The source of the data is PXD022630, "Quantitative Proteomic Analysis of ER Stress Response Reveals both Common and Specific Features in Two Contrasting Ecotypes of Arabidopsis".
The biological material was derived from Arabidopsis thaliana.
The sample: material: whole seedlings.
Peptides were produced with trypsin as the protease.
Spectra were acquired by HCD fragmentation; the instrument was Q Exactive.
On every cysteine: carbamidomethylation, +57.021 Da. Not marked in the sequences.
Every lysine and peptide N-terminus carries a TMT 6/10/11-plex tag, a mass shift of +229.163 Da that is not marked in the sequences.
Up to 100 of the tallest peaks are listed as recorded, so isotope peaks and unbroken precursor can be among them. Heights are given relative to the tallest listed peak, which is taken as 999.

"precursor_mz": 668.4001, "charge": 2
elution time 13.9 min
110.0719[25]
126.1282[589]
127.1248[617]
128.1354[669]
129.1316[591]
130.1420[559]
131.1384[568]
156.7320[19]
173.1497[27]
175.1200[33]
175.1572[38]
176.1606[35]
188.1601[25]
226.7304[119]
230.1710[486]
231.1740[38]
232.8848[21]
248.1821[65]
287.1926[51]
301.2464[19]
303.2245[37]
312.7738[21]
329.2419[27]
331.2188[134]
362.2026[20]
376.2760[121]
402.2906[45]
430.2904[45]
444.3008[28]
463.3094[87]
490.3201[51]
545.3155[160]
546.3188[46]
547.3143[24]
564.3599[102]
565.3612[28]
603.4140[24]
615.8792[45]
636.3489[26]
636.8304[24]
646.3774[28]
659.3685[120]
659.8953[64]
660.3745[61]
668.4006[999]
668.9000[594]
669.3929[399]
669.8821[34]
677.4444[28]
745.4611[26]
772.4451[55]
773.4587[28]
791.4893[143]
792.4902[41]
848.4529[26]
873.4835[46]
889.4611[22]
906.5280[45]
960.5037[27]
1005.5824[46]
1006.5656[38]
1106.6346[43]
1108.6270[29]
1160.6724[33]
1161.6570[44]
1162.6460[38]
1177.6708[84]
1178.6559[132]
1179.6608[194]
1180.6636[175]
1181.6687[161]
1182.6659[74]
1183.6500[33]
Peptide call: TVDNLTSK
Est. probability: 90%
Chemical formula: C52[13C]8H104N12[15N]2O19 | Theoretical neutral mass: 1334.7811 Da | Mass error: +3.4 ppm | Matched intensity: 79% | Backbone bonds with an ion: 7 of 7 | Measured neutral mass: 1334.786 Da | Residues whose order the peaks leave open: none
Fragment assignments: 126.1282 (reporter ion) | 127.1248 (reporter ion) | 128.1354 (reporter ion) | 129.1316 (reporter ion) | 130.1420 (reporter ion) | 131.1384 (reporter ion) | 230.1710 (cleaved tag) | 231.1740 (cleaved tag isotope) | 303.2245 (a1) | 331.2188 (b1) | 376.2760 (y1) | 402.2906 (a2) | 430.2904 (b2) | 463.3094 (y2) | 545.3155 (b3) | 546.3188 (b3 isotope) | 547.3143 (b3 2nd isotope) | 564.3599 (y3) | 565.3612 (y3 isotope) | 659.3685 (b4) | 659.8953 (precursor-17(2+)) | 660.3745 (b4 isotope) | 668.4006 (precursor(2+)) | 668.9000 (precursor(2+) isotope) | 669.3929 (precursor(2+) 2nd isotope) | 677.4444 (y4) | 772.4451 (b5) | 773.4587 (b5 isotope) | 791.4893 (y5) | 792.4902 (y5 isotope) | 873.4835 (b6) | 906.5280 (y6) | 1005.5824 (y7)